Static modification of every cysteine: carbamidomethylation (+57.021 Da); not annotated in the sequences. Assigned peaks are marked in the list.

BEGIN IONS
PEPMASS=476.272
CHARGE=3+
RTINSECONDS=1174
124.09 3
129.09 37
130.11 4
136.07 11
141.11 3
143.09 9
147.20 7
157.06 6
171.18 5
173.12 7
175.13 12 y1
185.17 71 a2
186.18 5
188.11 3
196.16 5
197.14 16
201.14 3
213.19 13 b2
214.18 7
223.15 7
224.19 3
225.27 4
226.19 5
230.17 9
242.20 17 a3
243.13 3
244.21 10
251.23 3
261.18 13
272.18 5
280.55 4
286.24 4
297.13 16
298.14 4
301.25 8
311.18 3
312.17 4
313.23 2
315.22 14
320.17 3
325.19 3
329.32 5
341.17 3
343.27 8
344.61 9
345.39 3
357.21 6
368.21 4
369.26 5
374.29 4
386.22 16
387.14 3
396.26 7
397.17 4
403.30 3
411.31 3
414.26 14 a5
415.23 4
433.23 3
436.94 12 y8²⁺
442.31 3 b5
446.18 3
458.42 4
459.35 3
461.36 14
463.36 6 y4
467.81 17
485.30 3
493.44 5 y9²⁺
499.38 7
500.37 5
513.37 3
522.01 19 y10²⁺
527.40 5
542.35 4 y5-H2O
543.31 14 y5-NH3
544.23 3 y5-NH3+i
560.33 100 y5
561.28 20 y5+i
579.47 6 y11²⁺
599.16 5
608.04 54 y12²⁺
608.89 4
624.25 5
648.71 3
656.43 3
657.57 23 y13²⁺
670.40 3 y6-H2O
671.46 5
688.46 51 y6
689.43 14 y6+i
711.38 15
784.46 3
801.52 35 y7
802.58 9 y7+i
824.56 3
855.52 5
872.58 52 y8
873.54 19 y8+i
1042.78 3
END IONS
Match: IVGDGIAIKPSSNR (confident)
Calculated mass: 1425.7940 Da | Explained intensity: 56% | Protein match: PTS system glucose-specific EIIA component (crr, Q9WXI7) | Neutral mass: 1425.794 Da | Order not shown by the fragments: S11-N13

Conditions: The sample derives from Buchnera aphidicola str. APS (Acyrthosiphon pisum). Recorded for this sample: strain: APS (symbiont of Acyrthosiphon pisum); material: Buchnera cells isolated from pea aphids; host: Acyrthosiphon pisum line LSR1, 4th instar. The protein sample was treated with trypsin for digestion. Instrument: Orbitrap Fusion. Fragment m/z values are accurate only to about 0.5.